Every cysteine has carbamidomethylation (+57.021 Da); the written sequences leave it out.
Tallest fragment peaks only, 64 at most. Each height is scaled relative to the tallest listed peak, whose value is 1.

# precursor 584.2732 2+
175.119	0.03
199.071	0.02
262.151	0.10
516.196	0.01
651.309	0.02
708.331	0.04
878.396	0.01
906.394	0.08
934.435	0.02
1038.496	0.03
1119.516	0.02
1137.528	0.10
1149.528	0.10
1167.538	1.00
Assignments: y1 +R at 175.119, y2 +S at 262.151, y5 +PYE at 651.309, y6 +G at 708.331, y9 +SSR at 1038.496, b8 at 906.394, y8-NH3 at 934.435, b2-H2O at 199.071, a8 at 878.396, precursor at 1167.538
Likeliest peptide: [+42.0106]-SSSRGPYESR
Reliability: very likely
Modified residues: acetylation on the N-terminus
Chemical formula: C47H74N16O19
Theoretical neutral mass: 1166.5316 Da
Precursor error: +0.2 ppm
Backbone bonds with an ion: 5 of 9
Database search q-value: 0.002
Order taken from the database: S2-R4, P6-E8

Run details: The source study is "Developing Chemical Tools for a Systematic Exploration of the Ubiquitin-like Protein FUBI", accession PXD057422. Biological source: Homo sapiens. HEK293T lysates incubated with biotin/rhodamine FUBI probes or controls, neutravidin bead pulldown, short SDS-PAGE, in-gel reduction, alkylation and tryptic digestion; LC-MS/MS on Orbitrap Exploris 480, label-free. Sample details: strain: HEK293T; material: cell lysate pulldown; extract: neutravidin affinity pulldown. Protein cleavage by trypsin. Spectra were acquired on Orbitrap Exploris 480. Multiply charged fragments may be listed at their singly charged m/z, since the data were charge-deconvoluted.